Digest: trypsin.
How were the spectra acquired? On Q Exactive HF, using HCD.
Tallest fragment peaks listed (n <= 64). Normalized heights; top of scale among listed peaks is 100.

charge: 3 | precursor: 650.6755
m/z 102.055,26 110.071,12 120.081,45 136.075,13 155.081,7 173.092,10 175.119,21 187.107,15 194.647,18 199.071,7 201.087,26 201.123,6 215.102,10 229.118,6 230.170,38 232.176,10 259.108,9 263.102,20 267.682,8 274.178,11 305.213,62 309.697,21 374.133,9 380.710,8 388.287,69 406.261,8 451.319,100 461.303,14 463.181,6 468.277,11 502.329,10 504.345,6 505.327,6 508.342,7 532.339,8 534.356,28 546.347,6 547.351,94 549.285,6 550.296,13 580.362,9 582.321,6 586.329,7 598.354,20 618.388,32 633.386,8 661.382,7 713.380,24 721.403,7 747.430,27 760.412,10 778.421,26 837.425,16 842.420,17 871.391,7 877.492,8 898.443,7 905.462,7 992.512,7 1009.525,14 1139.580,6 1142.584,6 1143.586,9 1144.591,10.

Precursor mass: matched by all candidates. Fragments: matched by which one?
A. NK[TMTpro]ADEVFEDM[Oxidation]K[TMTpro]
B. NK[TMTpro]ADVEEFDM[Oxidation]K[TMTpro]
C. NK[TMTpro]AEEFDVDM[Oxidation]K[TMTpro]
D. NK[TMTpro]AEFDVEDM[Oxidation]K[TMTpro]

Option: D; peptide: NK[TMTpro]AEFDVEDM[Oxidation]K[TMTpro]. Matches (b and y ions) = 8 for A, 7 for B, 8 for C and 10 for D.

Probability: 0.99
Fragment matches: 102.055 [Imm-E] | 120.081 [Imm-F] | 274.178 [b2++] | 305.213 [cleaved tag] | 309.697 [b3++] | 451.319 [y1] | 463.181 [AEFD internal] | 534.356 [y2-CH4SO] | 547.351 [b2] | 598.354 [y2] | 618.388 [b3] | 633.386 [K[TMTpro]AE internal] | 713.380 [y3] | 747.430 [b4] | 778.421 [y4-CH4SO] | 842.420 [y4] | 877.492 [y5-CH4SO] | 1009.525 [b6] | 1139.580 [y7-CH4SO]